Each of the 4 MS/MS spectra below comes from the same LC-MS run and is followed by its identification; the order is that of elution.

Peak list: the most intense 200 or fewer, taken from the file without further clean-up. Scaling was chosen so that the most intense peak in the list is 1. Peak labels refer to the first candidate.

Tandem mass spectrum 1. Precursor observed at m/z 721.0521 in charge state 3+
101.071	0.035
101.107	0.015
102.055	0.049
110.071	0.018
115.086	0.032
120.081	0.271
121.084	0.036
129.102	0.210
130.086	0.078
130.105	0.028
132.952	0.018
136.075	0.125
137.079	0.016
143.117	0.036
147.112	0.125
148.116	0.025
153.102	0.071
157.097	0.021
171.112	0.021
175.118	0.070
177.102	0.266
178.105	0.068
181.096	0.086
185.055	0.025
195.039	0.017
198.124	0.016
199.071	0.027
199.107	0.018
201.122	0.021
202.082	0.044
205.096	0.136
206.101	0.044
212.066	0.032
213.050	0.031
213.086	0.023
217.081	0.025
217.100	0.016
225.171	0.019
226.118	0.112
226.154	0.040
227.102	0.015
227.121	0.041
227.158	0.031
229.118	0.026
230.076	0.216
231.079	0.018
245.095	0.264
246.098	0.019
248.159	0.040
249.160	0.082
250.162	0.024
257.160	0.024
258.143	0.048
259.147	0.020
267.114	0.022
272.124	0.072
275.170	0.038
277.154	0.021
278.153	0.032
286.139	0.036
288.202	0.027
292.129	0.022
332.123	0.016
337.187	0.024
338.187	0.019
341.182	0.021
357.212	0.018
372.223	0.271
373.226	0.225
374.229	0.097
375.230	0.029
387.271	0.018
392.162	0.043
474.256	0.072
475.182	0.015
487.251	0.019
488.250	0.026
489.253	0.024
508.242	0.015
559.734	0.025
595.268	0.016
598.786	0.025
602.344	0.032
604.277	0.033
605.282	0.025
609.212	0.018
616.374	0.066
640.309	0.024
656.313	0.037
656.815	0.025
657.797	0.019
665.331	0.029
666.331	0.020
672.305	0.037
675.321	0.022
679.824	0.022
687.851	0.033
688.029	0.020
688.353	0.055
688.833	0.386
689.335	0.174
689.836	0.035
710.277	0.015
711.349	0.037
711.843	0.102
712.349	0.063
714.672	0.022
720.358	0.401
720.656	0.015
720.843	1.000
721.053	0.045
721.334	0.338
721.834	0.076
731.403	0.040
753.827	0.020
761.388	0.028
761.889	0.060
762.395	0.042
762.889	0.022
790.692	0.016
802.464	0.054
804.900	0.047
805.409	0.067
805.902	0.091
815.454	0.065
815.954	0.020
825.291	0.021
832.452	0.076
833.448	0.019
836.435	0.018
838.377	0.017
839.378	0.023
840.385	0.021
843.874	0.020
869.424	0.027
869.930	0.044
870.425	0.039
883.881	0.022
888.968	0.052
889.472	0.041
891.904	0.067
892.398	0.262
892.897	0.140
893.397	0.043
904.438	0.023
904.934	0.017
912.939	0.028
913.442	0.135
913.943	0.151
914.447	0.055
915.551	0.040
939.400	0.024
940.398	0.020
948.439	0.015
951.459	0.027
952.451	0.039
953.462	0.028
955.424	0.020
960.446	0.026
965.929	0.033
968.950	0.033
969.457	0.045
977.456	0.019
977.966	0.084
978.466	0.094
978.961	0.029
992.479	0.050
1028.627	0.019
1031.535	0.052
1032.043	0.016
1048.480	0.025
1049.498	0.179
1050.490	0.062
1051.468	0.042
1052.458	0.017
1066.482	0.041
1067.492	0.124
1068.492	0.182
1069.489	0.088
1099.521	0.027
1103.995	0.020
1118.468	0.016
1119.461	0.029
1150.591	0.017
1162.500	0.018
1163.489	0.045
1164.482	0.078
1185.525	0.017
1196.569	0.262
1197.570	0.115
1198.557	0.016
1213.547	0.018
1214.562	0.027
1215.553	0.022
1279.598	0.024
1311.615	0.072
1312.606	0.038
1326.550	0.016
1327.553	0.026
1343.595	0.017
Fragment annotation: 129.102 [a2]; 147.112 [y1]; 130.086 [y1-NH3]; 272.124 [b3]; 474.256 [y4]; 815.454 [y14^2]; 802.464 [y7]; 888.968 [y15^2]; 1031.535 [y18^2]; 102.055 [immonium E]; 721.053 [prec^3]; 889.472 [y15^2+i]; 915.551 [y8]; 248.159 [y2]; 602.344 [y5]; 130.105 [a2+i]; 229.118 [y4-NH3^2]; 148.116 [y1+i]; 157.097 [b2]; 815.954 [y14^2+i]; 688.029 [y18^3]; 1028.627 [y9]; 1032.043 [y18^2+i]; 101.107 [immonium K]
Top hit: VGDIM(+15.99)TEENKLITVKPETK
Certainty: fairly confident, 90%
Runners-up: -
Mass error: -0.1 ppm
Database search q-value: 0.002

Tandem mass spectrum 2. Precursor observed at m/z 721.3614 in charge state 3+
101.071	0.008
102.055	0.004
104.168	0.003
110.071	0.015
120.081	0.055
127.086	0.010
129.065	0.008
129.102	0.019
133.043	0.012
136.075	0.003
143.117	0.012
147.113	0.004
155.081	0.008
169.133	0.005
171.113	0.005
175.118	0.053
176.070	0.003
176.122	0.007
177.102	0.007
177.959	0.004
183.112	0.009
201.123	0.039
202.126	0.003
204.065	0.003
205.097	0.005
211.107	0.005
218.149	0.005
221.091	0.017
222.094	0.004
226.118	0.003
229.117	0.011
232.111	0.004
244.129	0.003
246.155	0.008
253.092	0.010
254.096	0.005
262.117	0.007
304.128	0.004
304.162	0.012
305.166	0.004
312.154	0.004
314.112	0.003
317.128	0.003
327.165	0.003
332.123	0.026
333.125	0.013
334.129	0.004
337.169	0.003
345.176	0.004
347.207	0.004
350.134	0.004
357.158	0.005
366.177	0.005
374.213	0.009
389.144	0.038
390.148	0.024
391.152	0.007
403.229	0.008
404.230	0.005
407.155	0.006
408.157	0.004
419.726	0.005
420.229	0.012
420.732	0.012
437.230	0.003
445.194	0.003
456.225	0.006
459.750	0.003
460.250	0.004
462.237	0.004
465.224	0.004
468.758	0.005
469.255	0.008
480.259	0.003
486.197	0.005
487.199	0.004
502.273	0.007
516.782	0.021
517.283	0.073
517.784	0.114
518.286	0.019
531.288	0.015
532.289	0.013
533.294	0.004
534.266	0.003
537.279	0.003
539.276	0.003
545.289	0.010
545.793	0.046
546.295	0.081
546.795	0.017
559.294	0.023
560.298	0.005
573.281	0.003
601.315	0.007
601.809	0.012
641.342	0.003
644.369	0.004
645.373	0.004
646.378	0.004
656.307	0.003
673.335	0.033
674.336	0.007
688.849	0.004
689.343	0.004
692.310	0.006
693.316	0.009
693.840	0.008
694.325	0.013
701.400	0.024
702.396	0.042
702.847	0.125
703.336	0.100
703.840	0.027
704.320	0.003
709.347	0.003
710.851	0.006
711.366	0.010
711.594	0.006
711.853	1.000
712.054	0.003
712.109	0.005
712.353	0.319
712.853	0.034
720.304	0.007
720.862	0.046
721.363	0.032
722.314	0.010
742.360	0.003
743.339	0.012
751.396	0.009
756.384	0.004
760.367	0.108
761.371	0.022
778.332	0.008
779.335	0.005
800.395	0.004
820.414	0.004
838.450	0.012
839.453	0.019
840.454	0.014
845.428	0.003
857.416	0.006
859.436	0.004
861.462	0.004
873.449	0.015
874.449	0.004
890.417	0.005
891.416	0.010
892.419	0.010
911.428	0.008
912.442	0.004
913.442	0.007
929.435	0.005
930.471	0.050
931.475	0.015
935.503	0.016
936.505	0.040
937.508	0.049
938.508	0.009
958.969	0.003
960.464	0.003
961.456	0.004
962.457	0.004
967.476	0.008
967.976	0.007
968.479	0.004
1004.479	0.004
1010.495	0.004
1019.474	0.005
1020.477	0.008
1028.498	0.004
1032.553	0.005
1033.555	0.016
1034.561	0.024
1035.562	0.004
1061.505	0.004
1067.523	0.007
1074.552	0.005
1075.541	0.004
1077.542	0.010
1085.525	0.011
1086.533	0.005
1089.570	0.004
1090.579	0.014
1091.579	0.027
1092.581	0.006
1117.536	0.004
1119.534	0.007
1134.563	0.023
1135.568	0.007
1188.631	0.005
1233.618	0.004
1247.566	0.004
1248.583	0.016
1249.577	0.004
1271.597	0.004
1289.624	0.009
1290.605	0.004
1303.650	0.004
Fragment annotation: 760.367 [y7]; 120.081 [immonium F]; 175.118 [y1]; 930.471 [y9]; 201.123 [a2]; 673.335 [y6]; 559.294 [y5]; 1134.563 [y11]; 761.371 [y7+i]; 873.449 [y8]; 931.475 [y9+i]; 743.339 [y7-NH3]; 133.043 [immonium C(cam)]; 229.117 [b2]; 1085.525 [b10]; 1077.542 [y10]; 545.289 [a5]; 1289.624 [b12]; 751.396 [b7-H2O]; 374.213 [y3]; 967.476 [y18^2]; 911.428 [b8-H2O]; 246.155 [y2]; 101.071 [immonium Q]; 502.273 [y4]; 1067.523 [b10-H2O]; 674.336 [y6+i]; 1135.568 [y11+i]; 176.122 [y1+i]; 967.976 [y18^2+i]; 913.442 [y9-NH3]; 929.435 [b8]; 211.107 [b2-H2O]; 1086.533 [b10+i]; 560.298 [y5+i]; 312.154 [b3-H2O]; 1233.618 [y12]; 465.224 [b8^2]; 102.055 [a1]; 1117.536 [y11-NH3]; 1028.498 [b9]; 1271.597 [b12-H2O]; 874.449 [y8+i]; 1010.495 [b9-H2O]; 968.479 [y18^2+2i]; 859.436 [y16^2]; 656.307 [y6-NH3]; 437.230 [y8^2]; 445.194 [b4]; 534.266 [b10-H2O^2]; 202.126 [a2+i]; 742.360 [y7-H2O]; 337.169 [y6^2]; 573.281 [b5]; 539.276 [y10^2]
Top hit: EVTDKPVC(+57.02)VGFGISNGQQAR
Certainty: fairly confident, 90%
Runners-up: -
Mass error: +1.7 ppm
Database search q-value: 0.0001

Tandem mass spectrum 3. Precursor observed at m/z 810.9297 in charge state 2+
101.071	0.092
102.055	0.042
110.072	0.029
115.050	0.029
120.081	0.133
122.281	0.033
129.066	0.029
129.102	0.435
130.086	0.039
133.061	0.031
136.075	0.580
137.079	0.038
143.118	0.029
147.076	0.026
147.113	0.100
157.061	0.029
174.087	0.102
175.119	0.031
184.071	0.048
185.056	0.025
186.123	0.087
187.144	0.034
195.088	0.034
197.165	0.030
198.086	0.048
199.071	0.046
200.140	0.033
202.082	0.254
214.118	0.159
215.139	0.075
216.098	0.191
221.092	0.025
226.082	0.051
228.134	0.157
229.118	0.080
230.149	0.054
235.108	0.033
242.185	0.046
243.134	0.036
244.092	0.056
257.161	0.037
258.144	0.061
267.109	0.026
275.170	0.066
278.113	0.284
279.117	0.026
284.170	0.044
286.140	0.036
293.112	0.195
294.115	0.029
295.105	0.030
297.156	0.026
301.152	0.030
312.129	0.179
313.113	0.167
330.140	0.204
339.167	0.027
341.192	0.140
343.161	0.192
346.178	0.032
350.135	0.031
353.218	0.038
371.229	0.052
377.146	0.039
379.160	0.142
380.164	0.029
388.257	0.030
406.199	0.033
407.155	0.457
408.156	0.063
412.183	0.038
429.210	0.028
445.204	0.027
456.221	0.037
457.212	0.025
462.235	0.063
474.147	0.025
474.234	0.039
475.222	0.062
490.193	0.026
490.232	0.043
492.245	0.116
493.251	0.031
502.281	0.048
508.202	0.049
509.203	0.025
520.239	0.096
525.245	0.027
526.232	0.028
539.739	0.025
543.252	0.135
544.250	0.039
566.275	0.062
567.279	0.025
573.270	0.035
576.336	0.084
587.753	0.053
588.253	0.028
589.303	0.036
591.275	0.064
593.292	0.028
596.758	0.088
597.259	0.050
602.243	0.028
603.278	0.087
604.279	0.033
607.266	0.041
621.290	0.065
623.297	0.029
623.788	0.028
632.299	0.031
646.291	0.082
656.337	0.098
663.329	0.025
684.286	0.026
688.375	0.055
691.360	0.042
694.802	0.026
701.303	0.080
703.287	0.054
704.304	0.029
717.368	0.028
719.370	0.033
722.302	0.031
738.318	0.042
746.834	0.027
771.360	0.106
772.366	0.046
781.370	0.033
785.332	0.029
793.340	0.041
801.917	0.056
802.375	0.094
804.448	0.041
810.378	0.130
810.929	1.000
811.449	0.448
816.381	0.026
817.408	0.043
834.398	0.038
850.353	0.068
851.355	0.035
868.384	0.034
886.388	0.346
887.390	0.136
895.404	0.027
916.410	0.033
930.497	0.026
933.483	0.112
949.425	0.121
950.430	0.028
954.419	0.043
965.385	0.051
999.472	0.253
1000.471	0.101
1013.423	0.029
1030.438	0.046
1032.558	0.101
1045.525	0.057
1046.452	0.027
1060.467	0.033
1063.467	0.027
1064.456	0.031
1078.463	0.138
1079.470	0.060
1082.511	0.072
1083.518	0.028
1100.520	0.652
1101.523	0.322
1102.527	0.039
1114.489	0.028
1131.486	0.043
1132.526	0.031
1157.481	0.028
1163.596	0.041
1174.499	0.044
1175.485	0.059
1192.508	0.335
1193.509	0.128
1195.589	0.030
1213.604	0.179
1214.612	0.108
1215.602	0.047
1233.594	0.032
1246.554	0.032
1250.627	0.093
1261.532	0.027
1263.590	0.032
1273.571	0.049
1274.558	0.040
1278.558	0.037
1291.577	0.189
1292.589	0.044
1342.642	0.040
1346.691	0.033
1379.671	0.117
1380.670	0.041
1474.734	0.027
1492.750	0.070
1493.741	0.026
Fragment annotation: 810.929 [prec^2]; 129.102 [y1-H2O]; 1379.671 [y12]; 933.483 [y8]; 1032.558 [y9]; 147.113 [y1]; 1250.627 [y11]; 101.071 [immonium Q]; 576.336 [y5]; 1492.750 [y13]; 275.170 [y2]; 258.144 [y2-NH3]; 1045.525 [b9]; 801.917 [prec-H2O^2]; 688.375 [b6]; 371.229 [b3]; 242.185 [b2]; 817.408 [b7]; 102.055 [immonium E]; 691.360 [y6]; 804.448 [y7]; 1380.670 [y12+i]; 1163.596 [y10]; 130.086 [y1-NH3]; 353.218 [b3-H2O]; 257.161 [y2-H2O]; 589.303 [b5]; 1346.691 [b12]; 1233.594 [b11]; 388.257 [y3]; 1474.734 [b13]; 930.497 [b8]; 1493.741 [y13+i]
Top hit: KLESMVELDSTLQK
Certainty: fairly confident, 90%
Runners-up: -
Mass error: +0.5 ppm
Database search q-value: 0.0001

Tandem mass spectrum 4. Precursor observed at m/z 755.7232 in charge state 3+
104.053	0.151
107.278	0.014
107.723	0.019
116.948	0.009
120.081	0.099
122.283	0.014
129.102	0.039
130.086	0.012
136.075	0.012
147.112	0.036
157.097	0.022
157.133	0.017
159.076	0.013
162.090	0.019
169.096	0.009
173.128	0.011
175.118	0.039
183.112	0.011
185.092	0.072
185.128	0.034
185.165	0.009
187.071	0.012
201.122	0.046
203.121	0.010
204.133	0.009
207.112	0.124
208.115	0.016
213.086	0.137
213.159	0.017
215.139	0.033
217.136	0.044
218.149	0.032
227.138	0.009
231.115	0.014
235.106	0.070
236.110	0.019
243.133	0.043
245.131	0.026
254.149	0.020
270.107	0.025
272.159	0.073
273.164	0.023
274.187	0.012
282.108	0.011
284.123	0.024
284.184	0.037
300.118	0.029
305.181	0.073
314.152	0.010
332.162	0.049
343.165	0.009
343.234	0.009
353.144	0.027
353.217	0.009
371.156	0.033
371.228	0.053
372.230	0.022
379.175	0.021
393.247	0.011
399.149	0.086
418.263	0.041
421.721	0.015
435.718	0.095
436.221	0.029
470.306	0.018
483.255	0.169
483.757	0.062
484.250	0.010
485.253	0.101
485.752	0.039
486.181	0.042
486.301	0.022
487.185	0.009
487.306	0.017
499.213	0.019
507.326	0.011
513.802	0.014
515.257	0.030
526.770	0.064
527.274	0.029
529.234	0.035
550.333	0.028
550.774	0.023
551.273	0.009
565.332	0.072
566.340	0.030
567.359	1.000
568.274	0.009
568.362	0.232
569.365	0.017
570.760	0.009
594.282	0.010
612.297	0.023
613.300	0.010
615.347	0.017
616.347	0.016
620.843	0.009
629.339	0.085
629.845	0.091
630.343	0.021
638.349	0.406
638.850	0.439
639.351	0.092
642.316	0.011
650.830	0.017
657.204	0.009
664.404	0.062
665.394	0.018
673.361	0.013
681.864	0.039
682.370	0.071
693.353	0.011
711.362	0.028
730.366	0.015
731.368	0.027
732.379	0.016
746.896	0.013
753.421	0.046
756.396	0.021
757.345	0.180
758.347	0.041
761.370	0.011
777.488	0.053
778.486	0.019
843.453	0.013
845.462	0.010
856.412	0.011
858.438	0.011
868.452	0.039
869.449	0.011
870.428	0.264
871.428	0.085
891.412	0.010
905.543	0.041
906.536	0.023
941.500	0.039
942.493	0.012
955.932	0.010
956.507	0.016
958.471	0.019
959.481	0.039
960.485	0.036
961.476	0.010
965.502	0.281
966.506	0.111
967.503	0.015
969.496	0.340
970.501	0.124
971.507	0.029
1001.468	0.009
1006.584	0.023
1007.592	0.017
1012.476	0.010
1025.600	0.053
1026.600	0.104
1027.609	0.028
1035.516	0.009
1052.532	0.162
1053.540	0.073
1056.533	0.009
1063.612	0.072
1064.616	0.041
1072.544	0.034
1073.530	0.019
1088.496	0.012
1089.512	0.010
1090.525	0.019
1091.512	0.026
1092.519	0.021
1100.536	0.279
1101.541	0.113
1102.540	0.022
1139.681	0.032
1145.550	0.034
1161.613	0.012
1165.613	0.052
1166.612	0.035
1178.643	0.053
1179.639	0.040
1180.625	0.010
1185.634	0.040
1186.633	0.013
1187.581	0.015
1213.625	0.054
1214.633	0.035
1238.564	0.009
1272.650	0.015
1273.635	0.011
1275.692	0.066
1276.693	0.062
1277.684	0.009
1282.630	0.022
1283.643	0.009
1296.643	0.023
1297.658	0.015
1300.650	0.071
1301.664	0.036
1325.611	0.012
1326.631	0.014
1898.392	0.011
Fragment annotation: 567.359 [y5]; 969.496 [b9]; 965.502 [y9]; 1100.536 [b10]; 870.428 [b8]; 568.362 [y5+i]; 757.345 [b7]; 483.255 [y9^2]; 1052.532 [y10]; 104.053 [immonium M]; 213.086 [internal PD]; 970.501 [b9+i]; 1101.541 [b10+i]; 966.506 [y9+i]; 485.253 [b9^2]; 435.718 [b8^2]; 399.149 [internal PDAD]; 871.428 [b8+i]; 1053.540 [y10+i]; 185.092 [internal SP]; 1300.650 [b12]; 526.770 [y10^2]; 483.757 [y9^2+i]; 1213.625 [b11]; 1165.613 [y11]; 332.162 [internal MIS]; 201.122 [internal IS]; 753.421 [y7]; 217.136 [internal MI-CO]; 758.347 [b7+i]; 175.118 [y1]; 868.452 [y8]; 941.500 [a9]; 485.752 [b9^2+i]; 284.184 [y5^2]; 1301.664 [b12+i]; 1166.612 [y11+i]; 1214.633 [b11+i]; 529.234 [b5]; 1072.544 [a10]; 371.156 [internal SPDA]; 527.274 [y10^2+i]; 436.221 [b8^2+i]; 300.118 [internal SPD]; 971.507 [b9+2i]; 550.333 [y5-NH3]; 245.131 [internal MI]; 284.123 [internal PDA]; 550.774 [b10^2]; 1282.630 [b12-H2O]; 1102.540 [b10+2i]; 157.097 [internal SP-CO]; 379.175 [b7^2]; 470.306 [y4]; 213.159 [internal LV]; 569.365 [y5+2i]; 650.830 [b12^2]; 1272.650 [a12]; 967.503 [y9+2i]; 231.115 [internal VM]; 159.076 [internal DA-CO]; 274.187 [y2]; 187.071 [internal DA]; 183.112 [internal IS-H2O]; 869.449 [y8+i]; 173.128 [internal IS-CO]; 642.316 [b6]; 393.247 [internal PPVV]; 282.108 [internal SPD-H2O]; 314.152 [internal MIS-H2O]; 203.121 [internal VM-CO]; 551.273 [b10^2+i]; 185.165 [internal LV-CO]; 1283.643 [b12-H2O+i]; 1035.516 [y10-NH3]
Top hit: ARDADLDLVMISPDADPPVVR
Certainty: confident, 99%
Runners-up: -
Mass error: +0.3 ppm
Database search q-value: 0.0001
Likely interfering peptide: FSPDGTQLVFLSAK/2 at m/z 755.40, with 147.112 [y1]; 218.149 [y2]; 235.106 [b2]; 305.181 [y3]; 418.263 [y4]; 565.332 [y5]; 664.404 [y6]; 777.488 [y7]; 905.543 [y8]; 1006.584 [y9]; 1063.612 [y10]; 1178.643 [y11]; 1275.692 [y12]

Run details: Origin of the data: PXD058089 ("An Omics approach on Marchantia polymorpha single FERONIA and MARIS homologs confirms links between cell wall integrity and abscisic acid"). Sample origin: Marchantia polymorpha. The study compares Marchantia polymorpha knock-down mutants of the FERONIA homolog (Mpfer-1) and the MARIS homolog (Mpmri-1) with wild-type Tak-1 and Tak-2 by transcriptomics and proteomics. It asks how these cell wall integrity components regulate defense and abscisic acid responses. Recorded for this sample: run type: fraction series; material: thallus with rhizoids; pooled conditions: Tak-1, Tak-2, Mpfer-1, Mpmri-1; extract: strong cation exchange fractionation; fraction: SCX fraction 7. Protease for the digest: trypsin. The fragmentation method was HCD, and the measurements were made on Q Exactive Plus.